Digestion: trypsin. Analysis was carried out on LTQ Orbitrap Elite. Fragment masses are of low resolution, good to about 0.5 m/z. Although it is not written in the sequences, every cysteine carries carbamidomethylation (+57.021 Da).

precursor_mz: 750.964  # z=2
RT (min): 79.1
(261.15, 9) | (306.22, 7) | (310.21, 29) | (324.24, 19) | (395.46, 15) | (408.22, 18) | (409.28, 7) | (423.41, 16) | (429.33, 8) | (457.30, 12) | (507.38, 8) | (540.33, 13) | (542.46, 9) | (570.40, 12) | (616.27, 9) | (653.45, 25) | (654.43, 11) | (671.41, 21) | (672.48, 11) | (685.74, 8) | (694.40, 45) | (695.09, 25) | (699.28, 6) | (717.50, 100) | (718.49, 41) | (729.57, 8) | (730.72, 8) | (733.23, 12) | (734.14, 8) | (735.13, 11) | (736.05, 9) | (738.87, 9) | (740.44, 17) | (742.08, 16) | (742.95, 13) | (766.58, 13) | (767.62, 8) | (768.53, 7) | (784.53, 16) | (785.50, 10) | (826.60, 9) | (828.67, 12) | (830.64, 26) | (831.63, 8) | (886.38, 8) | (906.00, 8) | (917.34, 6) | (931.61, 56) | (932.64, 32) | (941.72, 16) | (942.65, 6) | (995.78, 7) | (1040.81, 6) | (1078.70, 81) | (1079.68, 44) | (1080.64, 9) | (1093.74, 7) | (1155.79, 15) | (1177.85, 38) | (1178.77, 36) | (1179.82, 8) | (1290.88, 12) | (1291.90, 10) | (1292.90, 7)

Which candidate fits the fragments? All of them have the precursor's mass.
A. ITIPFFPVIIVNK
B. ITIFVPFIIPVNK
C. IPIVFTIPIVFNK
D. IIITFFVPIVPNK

(C)

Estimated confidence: 0.99
Labelled peaks: 261.15 -> y2; 306.22 -> b3-H2O; 324.24 -> b3; 408.22 -> y3; 409.28 -> y3 iso1; 423.41 -> b4; 507.38 -> y4; 542.46 -> a5; 570.40 -> b5; 653.45 -> b6-H2O; 654.43 -> b6-H2O iso1; 671.41 -> b6; 672.48 -> b6 iso1; 694.40 -> y12^2; 717.50 -> y6; 718.49 -> y6 iso1; 742.08 -> precursor-H2O^2; 766.58 -> b7-H2O; 767.62 -> b7-H2O iso1; 784.53 -> b7; 785.50 -> b7 iso1; 830.64 -> y7; 831.63 -> y7 iso1; 931.61 -> y8; 932.64 -> y8 iso1; 1078.70 -> y9; 1079.68 -> y9 iso1; 1093.74 -> b10; 1177.85 -> y10; 1290.88 -> y11; 1291.90 -> y11 iso1